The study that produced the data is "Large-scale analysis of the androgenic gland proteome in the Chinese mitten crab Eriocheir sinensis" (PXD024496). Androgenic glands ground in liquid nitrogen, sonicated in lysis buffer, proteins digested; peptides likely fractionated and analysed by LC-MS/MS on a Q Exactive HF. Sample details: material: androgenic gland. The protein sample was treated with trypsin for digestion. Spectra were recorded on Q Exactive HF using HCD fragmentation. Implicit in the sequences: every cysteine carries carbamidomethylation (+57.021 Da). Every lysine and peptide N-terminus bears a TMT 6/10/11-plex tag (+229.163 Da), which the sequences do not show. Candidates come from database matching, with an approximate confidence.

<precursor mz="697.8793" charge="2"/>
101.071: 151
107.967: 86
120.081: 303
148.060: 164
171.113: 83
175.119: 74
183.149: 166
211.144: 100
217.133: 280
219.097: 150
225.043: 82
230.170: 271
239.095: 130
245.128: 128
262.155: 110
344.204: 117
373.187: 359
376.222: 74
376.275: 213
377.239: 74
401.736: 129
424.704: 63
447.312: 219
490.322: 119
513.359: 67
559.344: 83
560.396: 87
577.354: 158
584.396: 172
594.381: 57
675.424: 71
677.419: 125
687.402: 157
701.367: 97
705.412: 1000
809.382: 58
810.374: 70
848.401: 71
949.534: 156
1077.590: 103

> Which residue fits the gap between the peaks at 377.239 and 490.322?
That is a gap of 113.083, so it matches leucine or isoleucine (L/I) (residue mass 113.084).

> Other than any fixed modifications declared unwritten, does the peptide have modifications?
No, nothing to report.

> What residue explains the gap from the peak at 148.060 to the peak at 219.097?
A difference of 71.037 is observed; it matches alanine (A), residue mass 71.037.

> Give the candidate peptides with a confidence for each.
FLSQPFQVAE
Confidence in the match: high

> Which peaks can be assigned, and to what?
148.060 [y1 +E], 219.097 [y2 +A], 377.239 [b1 +F], 490.322 [b2 +L], 577.354 [b3 +S], 705.412 [b4 +Q], 949.534 [b6 +PF], 1077.590 [b7 +Q], 559.344 [b3-H2O], 687.402 [b4-H2O], 677.419 [a4], 373.187 [int. QPF], 101.071 [imm. Q], 120.081 [imm. F], 230.170 [whole tag]

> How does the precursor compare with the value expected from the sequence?
Calculation gives m/z 697.8795, hence an error of -0.3 ppm.

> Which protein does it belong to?
ATP synthase subunit beta (ATPase, A0AAF0Z413), residues 460 to 469.

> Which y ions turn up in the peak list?
y1 and y2.